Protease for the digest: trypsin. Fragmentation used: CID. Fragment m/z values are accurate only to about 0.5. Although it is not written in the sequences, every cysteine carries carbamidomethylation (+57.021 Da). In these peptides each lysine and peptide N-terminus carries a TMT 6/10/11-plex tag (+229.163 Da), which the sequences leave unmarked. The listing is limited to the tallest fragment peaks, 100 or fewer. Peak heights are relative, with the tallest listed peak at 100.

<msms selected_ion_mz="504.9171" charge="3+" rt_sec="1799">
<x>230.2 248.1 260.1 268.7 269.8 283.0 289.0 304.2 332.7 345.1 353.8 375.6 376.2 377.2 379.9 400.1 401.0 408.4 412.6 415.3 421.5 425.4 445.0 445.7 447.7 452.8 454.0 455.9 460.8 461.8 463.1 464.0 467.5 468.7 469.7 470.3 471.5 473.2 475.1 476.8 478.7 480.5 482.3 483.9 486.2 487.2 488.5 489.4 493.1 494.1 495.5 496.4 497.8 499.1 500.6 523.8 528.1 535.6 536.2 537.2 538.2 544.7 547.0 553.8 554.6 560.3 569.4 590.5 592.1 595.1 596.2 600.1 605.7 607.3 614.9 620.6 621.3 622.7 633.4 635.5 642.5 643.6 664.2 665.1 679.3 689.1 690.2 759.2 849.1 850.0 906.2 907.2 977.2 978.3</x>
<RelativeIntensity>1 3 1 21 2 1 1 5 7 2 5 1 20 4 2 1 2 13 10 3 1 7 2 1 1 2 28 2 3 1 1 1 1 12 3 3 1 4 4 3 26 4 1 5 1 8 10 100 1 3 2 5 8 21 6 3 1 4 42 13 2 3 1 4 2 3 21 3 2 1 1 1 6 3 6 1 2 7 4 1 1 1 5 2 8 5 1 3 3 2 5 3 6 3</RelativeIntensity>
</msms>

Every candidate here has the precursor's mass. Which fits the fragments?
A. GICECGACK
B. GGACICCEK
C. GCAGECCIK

A fits best.

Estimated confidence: almost certain, 99%
Fragment assignments: [(376.2, "y1"), (536.2, "y2"), (268.7, "y2 2+"), (607.3, "y3"), (664.2, "y4"), (332.7, "y4 2+"), (412.6, "y5 2+"), (689.1, "b4"), (849.1, "b5"), (906.2, "b6"), (454.0, "b6 2+"), (977.2, "b7"), (489.4, "b7 2+"), (569.4, "b8 2+"), (468.7, "y6-NH3 2+ or y6-H2O 2+"), (499.1, "prec-H2O 3+"), (377.2, "y1 iso1"), (537.2, "y2 iso1"), (665.1, "y4 iso1"), (690.2, "b4 iso1"), (850.0, "b5 iso1"), (907.2, "b6 iso1"), (978.3, "b7 iso1")]